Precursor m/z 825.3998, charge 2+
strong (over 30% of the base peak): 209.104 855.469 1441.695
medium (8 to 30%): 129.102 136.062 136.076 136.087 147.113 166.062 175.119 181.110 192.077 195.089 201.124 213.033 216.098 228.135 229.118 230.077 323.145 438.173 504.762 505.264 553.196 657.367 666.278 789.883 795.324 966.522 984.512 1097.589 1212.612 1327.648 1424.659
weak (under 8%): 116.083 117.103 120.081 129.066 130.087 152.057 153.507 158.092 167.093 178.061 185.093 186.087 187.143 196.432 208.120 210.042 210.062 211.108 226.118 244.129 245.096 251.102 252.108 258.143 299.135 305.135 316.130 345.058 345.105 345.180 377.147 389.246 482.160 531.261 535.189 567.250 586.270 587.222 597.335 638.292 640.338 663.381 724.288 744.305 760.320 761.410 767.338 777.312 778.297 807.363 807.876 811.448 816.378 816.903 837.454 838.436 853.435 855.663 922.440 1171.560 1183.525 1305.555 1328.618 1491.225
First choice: AHNDDLEPTPGNTLR (99%)
Modifications: none | Mass error: +2.7 ppm | Intensity explained: 60% | Bonds covered: 10 of 14 | Protein match: DNA-directed RNA polymerase II subunit RPB1 (ama-1, P16356) | Protein positions: 714-728
Peak annotations: y1-NH3 = 158.092, y1 = 175.119, a2 = 181.110, internal-DL-CO = 201.124, b2 = 209.104, internal-NT = 216.098, internal-DL = 229.118, internal-ND = 230.077, internal-HN = 252.108, b3-H2O = 305.135, b3 = 323.145, internal-NDD = 345.105, y3 = 389.246, b4 = 438.173, internal-HNDD = 482.160, b5-H2O = 535.189, b5 = 553.196, a6 = 638.292, y6-NH3 = 640.338, y6 = 657.367, b6 = 666.278, b7-H2O = 777.312, b7-NH3 = 778.297, y14 2+ = 789.883, b7 = 795.324, p-H2O 2+ = 816.378, y8-H2O = 837.454, y8-NH3 = 838.436, y8 = 855.469, y9 = 984.512, y10 = 1097.589, y11 = 1212.612, y12 = 1327.648, y13-NH3 = 1424.659, y13 = 1441.695

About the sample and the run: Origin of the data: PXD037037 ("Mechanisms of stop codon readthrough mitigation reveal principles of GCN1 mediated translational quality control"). Species listed for the study: Caenorhabditis elegans and Homo sapiens. The peptides come from proteins digested with trypsin. The mass spectrometer used was Q Exactive HF, with HCD as the fragmentation method.